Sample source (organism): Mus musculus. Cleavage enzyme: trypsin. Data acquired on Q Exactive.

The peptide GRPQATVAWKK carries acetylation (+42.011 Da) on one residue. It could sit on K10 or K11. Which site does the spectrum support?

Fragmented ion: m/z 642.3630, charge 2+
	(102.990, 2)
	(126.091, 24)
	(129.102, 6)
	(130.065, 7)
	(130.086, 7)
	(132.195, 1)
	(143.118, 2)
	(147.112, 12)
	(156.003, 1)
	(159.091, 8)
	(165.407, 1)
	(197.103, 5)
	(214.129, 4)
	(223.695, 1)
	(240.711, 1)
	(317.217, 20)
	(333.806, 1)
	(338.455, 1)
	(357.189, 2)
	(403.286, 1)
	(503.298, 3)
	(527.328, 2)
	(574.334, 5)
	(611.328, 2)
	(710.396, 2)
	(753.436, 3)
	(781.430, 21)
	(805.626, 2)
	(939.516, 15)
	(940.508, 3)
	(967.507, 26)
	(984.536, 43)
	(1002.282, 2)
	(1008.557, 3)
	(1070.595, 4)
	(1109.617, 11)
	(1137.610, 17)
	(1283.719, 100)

The answer is K10, corresponding to GRPQATVAWK(ac)K. The fragment evidence, y1+ at 147.112 and b10+ at 1137.610, agrees with K10 but not with K11.

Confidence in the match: secure, 99%
Identified fragments: y1+ 147.11 | y2+ 317.22 | y3+ 503.30 | y4+ 574.33 | y9+ 1070.60 | b2+ 214.13 | b6+ 611.33 | b7+ 710.40 | b8+ 781.43 | b9+ 967.51 | b10+ 1137.61 | y1-H2O+ 129.10 | y1-NH3+ 130.09 | b2-NH3+ 197.10 | a8+ 753.44 | a9+ 939.52 | a10+ 1109.62 | parent+ 1283.72 | internal-VAW 357.19 | imm K(ac)-NH3 126.09 | imm K(ac) 143.12 | imm W 159.09